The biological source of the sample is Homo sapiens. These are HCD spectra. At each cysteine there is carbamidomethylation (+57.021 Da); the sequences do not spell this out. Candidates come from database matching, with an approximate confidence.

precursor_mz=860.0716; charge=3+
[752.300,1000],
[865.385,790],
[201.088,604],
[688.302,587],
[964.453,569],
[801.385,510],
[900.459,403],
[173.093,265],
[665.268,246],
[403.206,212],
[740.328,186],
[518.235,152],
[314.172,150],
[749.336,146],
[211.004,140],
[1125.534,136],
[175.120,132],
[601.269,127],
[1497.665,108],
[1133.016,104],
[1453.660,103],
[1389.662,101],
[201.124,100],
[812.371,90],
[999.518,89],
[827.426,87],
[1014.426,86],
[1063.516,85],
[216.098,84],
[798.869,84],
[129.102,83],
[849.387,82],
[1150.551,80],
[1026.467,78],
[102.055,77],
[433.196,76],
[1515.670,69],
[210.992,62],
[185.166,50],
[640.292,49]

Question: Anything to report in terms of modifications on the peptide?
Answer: Yes. Mods: oxidation on M19.

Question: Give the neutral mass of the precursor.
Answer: 2577.193 Da; that is (m/z − 1.00728) times 3.

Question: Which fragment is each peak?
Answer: 102.055: immonium E, 173.093: a2, 175.120: y1, 201.088: b2, 201.124: internal LS, 216.098: internal SQ, 314.172: b3, 403.206: y3, 433.196: y7++, 518.235: y4, 601.269: y5-CH4SO, 665.268: y5, 688.302: y6-CH4SO, 749.336: b14-H2O++, 752.300: y6, 798.869: b15-H2O++, 801.385: y7-CH4SO, 865.385: y7, 900.459: y8-CH4SO, 964.453: y8, 999.518: y9-CH4SO, 1026.467: b9, 1063.516: y9, 1125.534: b10, 1133.016: y20++, 1150.551: y10, 1389.662: y13-CH4SO, 1453.660: y13, 1497.665: b14-H2O, 1515.670: b14

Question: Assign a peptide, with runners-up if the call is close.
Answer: AELSQMQTHVSDTSVVLSM[Oxidation]DNNR
Estimated confidence: secure, 99%

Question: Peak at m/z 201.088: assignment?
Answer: The signal at m/z 201.088 is annotated b2: the first 2 residues (AE), charge 1+.

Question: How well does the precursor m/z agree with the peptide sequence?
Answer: The expected m/z is 860.0672, making the error +5.1 ppm.